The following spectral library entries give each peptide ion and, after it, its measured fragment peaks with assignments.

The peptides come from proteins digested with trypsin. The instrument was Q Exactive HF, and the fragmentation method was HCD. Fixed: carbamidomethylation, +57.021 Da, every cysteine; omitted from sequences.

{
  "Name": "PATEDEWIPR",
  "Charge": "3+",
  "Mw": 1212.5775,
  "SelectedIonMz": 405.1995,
  "moz": [102.055, 104.053, 110.072, 113.060, 114.092, 116.071, 120.081, 129.103, 130.050, 130.065, 130.086, 131.070, 132.081, 136.075, 140.070, 141.102, 143.117, 144.065, 147.102, 147.113, 149.081, 156.077, 157.133, 158.092, 159.092, 169.097, 170.060, 173.039, 173.117, 175.119, 182.082, 183.149, 187.086, 191.118, 199.180, 201.124, 219.113, 233.096, 241.101, 251.107, 252.135, 255.145, 262.140, 270.145, 272.172, 277.658, 290.151, 293.153, 320.123, 321.102, 331.171, 334.677, 357.250, 381.177, 385.255, 388.211, 392.167, 399.188, 496.202, 514.212, 571.335, 593.326, 643.255, 664.366],
  "int": [36, 9, 15, 13, 13, 6, 91, 22, 8, 31, 10, 14, 10, 17, 9, 12, 6, 17, 8, 20, 8, 6, 11, 9, 85, 15, 8, 7, 13, 55, 6, 6, 10, 18, 7, 18, 13, 41, 6, 12, 7, 19, 9, 14, 100, 10, 6, 10, 6, 7, 25, 15, 9, 9, 39, 8, 7, 6, 6, 15, 19, 11, 8, 9],
  "assignment": ["immonium E", "", "", "", "", "", "", "", "", "", "", "", "", "", "", "a2", "", "", "", "", "", "", "", "y1-NH3", "immonium W", "b2", "", "", "", "y1", "", "", "", "", "", "", "", "", "", "", "b3-H2O", "y2-NH3", "", "b3", "y2", "y4-NH3^2", "", "", "", "", "", "", "", "b4-H2O", "y3", "", "", "b4", "b5-H2O", "b5", "y4", "", "b6", ""]
}
Match probability: 0.99